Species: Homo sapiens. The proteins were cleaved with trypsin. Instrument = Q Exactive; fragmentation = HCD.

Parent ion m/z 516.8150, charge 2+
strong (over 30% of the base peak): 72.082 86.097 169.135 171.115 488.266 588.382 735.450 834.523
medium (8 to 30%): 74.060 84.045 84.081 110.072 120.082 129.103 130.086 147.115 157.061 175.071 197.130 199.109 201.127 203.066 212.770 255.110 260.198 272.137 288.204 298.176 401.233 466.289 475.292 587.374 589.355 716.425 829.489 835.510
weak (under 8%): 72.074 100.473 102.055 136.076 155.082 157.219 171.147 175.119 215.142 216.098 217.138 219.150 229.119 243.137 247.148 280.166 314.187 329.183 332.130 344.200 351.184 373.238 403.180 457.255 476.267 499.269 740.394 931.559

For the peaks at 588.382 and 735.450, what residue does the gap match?
Gap 147.068: phenylalanine (F), residue mass 147.068.

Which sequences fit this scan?
TPVFLGSALK 0.99

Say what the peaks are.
{"72.082": "V immonium", "74.060": "a1", "84.081": "K-NH3 immonium", "86.097": "L/I immonium", "120.082": "F immonium", "129.103": "y1-H2O", "130.086": "y1-NH3", "147.115": "y1", "169.135": "internal PV-CO", "171.115": "a2", "197.130": "internal PV", "199.109": "b2", "216.098": "internal GSA", "219.150": "internal VF-CO", "247.148": "internal VF", "260.198": "y2", "280.166": "b3-H2O", "298.176": "b3", "329.183": "internal LGSA", "344.200": "internal PVF", "401.233": "y4-NH3", "466.289": "y9^2+", "475.292": "y5", "588.382": "y6", "735.450": "y7", "834.523": "y8", "931.559": "y9"}

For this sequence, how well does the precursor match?
Error +13.5 ppm vs. calculated m/z 516.8080.

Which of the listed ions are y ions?
y1, y2, y5, y6, y7, y8 and y9.

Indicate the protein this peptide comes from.
Elongation factor G, mitochondrial (GFM1, Q96RP9), residues 293 to 302.

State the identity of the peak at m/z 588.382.
Identity of m/z 588.382: y6 - the last 6 residues (LGSALK), charge 1+.